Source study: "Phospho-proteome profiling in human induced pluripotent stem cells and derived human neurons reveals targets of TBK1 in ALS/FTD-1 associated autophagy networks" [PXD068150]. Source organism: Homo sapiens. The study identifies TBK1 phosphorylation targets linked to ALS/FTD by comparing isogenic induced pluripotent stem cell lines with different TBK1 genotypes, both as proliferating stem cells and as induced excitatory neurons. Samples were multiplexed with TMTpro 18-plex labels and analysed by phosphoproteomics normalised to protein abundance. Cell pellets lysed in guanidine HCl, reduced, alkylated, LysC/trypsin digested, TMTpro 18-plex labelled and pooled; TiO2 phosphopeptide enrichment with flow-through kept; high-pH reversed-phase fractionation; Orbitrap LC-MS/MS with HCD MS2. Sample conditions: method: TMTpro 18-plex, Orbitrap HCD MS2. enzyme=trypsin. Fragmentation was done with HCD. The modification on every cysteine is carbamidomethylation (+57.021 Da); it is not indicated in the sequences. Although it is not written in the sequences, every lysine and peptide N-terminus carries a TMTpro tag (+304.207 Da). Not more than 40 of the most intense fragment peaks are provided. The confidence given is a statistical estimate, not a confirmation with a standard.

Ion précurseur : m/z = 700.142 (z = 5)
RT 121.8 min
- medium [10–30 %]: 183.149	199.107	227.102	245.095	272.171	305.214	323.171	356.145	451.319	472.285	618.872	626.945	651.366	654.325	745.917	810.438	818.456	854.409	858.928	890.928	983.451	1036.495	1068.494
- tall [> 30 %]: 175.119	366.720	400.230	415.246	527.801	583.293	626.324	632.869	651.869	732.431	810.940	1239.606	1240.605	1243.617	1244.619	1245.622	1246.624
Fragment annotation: 175.119: y1, 305.214: whole tag, 323.171: PPQ internal, 356.145: PEE internal, 366.720: b4++, 400.230: y3, 415.246: b5++, 527.801: b7++, 626.324: y5, 632.869: b9++, 654.325: y12-H3PO4++, 732.431: b4, 745.917: b11++, 810.438: b12++, 810.940: b12++ isotope
Candidate: RVGDPPQPLPEEPM[Oxidation]EVQGAERAS[Phospho]PEPQR
Assignment confidence: 0.90
Calculated mass: 3495.6778 Da
Bonds covered: 9 of 27